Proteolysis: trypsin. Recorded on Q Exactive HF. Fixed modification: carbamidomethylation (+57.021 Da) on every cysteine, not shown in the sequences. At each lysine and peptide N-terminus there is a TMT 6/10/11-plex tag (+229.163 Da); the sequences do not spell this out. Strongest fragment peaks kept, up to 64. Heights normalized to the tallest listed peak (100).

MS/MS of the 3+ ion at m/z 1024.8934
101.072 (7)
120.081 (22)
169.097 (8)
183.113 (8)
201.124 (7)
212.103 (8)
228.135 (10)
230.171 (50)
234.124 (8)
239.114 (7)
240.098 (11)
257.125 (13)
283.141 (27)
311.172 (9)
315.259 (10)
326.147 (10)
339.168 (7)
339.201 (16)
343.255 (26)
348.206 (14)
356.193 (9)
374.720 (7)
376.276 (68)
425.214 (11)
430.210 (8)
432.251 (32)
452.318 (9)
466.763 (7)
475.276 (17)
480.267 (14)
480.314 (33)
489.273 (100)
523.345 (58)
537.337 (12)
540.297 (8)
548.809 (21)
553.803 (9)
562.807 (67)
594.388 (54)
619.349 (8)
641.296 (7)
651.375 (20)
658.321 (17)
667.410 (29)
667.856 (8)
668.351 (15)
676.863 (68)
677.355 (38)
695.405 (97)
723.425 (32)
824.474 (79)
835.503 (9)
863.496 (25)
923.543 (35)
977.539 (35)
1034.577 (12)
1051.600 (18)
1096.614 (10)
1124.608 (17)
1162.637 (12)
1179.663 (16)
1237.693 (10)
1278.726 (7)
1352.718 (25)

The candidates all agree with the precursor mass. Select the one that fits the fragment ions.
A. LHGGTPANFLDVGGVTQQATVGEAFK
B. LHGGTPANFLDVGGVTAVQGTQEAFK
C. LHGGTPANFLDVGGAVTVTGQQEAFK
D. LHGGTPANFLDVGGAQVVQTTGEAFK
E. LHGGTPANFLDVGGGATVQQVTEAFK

E, sequence LHGGTPANFLDVGGGATVQQVTEAFK.

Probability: 99%
What each peak is: 101.072 = Imm-Q, 120.081 = Imm-F, 169.097 = internal-PA, 183.113 = internal-TV-H2O, 201.124 = internal-TV, 228.135 = internal-VQ, 230.171 = cleaved tag, 257.125 = internal-QQ, 283.141 = internal-PAN, 315.259 = a_1, 339.201 = b_5-H2O 2+, 343.255 = b_1, 348.206 = b_5 2+, 356.193 = internal-VQQ, 376.276 = y_1, 430.210 = internal-PANF, 432.251 = b_7 2+, 452.318 = a_2, 480.267 = b_8-H2O 2+, 480.314 = b_2, 489.273 = b_8 2+, 523.345 = y_2, 537.337 = b_3, 553.803 = b_9-H2O 2+, 562.807 = b_9 2+, 594.388 = y_3, 619.349 = b_10 2+, 658.321 = internal-PANFLD, 667.410 = a_5, 667.856 = b_11-H2O 2+, 668.351 = b_11-NH3 2+, 676.863 = b_11 2+, 695.405 = b_5, 723.425 = y_4, 824.474 = y_5, 835.503 = a_7, 863.496 = b_7, 923.543 = y_6, 977.539 = b_8, 1034.577 = y_7-NH3, 1051.600 = y_7, 1096.614 = a_9, 1124.608 = b_9, 1162.637 = y_8-NH3, 1179.663 = y_8, 1237.693 = b_10, 1278.726 = y_9, 1352.718 = b_11